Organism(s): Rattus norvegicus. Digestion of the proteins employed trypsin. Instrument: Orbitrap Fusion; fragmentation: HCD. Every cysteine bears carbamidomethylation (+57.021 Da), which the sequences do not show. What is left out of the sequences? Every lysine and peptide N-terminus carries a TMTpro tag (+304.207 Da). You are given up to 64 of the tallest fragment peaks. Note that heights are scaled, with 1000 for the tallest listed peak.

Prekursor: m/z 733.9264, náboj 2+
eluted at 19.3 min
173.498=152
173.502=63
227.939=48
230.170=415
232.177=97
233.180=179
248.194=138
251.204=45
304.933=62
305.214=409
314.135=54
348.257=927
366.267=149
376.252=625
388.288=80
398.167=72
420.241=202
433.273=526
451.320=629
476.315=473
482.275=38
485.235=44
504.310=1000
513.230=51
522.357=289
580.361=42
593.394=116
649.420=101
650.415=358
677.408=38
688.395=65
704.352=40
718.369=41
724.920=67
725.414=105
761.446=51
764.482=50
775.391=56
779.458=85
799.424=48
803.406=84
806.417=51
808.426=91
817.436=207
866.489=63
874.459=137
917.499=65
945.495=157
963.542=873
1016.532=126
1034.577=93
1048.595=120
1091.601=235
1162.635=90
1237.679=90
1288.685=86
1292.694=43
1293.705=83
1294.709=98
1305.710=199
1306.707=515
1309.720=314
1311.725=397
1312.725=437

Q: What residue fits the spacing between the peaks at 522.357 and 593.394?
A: With a residue mass of 71.037, alanine (A) matches the gap of 71.037.

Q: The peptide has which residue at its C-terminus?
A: Lysine, written K.

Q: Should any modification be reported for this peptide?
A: No reportable modification.

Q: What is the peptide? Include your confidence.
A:
  AGAPSEGAAK 99%

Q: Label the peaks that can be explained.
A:
| m/z | ion |
|---|---|
| 451.32 | y1 |
| 522.36 | y2 |
| 593.39 | y3 |
| 650.42 | y4 |
| 779.46 | y5 |
| 866.49 | y6 |
| 963.54 | y7 |
| 482.28 | y7^2 |
| 1034.58 | y8 |
| 1091.60 | y9 |
| 376.25 | b1 |
| 433.27 | b2 |
| 504.31 | b3 |
| 688.40 | b5 |
| 817.44 | b6 |
| 874.46 | b7 |
| 945.50 | b8 |
| 1016.53 | b9 |
| 761.45 | y5-H2O |
| 799.42 | b6-H2O |
| 348.26 | a1 |
| 476.32 | a3 |
| 917.50 | a8 |
| 724.92 | precursor-H2O^2 |
| 725.41 | precursor-NH3^2 |
| 314.14 | internal-PSE |
| 513.23 | internal-PSEGAA |
| 305.21 | whole tag |

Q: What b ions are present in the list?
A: b1, b2, b3, b5, b6, b7, b8 and b9.